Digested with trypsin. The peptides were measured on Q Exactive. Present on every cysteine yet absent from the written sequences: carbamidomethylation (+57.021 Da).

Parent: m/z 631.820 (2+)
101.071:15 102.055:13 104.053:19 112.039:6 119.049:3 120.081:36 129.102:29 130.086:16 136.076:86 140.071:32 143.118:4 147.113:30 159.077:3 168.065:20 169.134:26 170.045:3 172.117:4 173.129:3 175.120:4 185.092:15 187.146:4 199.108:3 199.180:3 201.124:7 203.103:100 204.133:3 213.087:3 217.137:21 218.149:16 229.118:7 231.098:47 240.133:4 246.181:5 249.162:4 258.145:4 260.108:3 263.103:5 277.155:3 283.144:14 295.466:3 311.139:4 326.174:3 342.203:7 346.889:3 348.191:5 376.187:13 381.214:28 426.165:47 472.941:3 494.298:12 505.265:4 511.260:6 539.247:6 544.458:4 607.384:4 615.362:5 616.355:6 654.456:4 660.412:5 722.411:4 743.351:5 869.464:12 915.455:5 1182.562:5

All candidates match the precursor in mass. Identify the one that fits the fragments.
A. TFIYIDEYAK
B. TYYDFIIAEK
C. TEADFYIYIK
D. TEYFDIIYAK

D. Matched fragment ions of the b and y series: 3 for A, 1 for B, 2 for C and 7 for D.

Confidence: confident, 99%
Ion assignments:
102.055	imm. E
120.081	imm. F
129.102	y1-H2O
130.086	y1-NH3
136.076	imm. Y
147.113	y1
201.124	y2-NH3
203.103	a2
213.087	b2-H2O
218.149	y2
229.118	int(DI)
231.098	b2
249.162	int(IY-CO)
263.103	int(FD)
277.155	int(IY)
283.144	int(YF-CO)
311.139	int(YF)
342.203	int(DII)
348.191	int(IYA)
376.187	int(FDI)
381.214	y3
426.165	int(YFD)
494.298	y4
505.265	int(DIIY)
539.247	int(YFDI)
607.384	y5
722.411	y6